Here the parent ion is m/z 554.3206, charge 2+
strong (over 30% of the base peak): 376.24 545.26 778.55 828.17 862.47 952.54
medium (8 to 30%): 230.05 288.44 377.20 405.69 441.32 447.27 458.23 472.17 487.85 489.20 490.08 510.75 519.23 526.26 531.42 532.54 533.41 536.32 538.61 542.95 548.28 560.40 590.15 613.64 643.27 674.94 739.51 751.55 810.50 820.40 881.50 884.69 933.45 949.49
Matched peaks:
b(2) +[+229.1629]-LE	472.17
b(5) +GPL	739.51
b(6) +A	810.50
b(7) +A	881.50
b(8) +A	952.54
precursor-H2O(2+)	545.26
Proposed sequence: [+229.1629]-LEGPLAAAH
Confidence: high
Next best: none found
Mods: a TMT 6/10/11-plex tag on the N-terminus; Calculated monoisotopic mass: 1106.6287 Da; Mass error: -1.9 ppm; Stretches of unproven order: L1-E2, G3-L5

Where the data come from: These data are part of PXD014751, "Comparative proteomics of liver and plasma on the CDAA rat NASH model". Sampled organism(s): Rattus norvegicus. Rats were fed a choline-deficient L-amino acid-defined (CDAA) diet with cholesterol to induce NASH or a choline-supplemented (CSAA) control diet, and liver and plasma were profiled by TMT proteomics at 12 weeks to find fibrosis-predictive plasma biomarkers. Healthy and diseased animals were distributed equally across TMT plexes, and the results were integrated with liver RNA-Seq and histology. The protease used was trypsin. Tandem mass spectra were obtained on Orbitrap Fusion Lumos by means of CID fragmentation. Fragment m/z values are accurate only to about 0.5.